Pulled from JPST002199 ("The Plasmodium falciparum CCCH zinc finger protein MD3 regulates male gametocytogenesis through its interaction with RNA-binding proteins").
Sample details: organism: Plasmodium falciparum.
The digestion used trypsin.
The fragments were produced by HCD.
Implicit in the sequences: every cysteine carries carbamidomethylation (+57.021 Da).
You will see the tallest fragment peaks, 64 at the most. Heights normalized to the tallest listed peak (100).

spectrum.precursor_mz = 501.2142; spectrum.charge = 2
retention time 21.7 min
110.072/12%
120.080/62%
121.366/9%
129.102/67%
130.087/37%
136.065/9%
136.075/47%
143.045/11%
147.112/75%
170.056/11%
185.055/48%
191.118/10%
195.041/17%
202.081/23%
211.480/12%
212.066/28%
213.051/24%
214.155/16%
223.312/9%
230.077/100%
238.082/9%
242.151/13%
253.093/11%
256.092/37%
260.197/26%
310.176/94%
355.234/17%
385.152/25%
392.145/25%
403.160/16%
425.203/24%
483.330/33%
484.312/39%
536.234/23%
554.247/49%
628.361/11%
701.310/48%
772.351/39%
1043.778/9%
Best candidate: DNAFEDYK (99%)
Precursor mass error: +0.1 ppm | Matched intensity: 65% | Residues the ladder does not order: D1-N2
Assignments: 120.080 [imm F], 129.102 [y1-H2O+], 130.087 [y1-NH3+], 136.075 [imm Y], 147.112 [y1+], 202.081 [a2+], 212.066 [b2-H2O+], 213.051 [b2-NH3+], 230.077 [b2+], 310.176 [y2+], 392.145 [internal FED], 425.203 [y3+], 536.234 [y4-H2O+], 554.247 [y4+], 701.310 [y5+], 772.351 [y6+]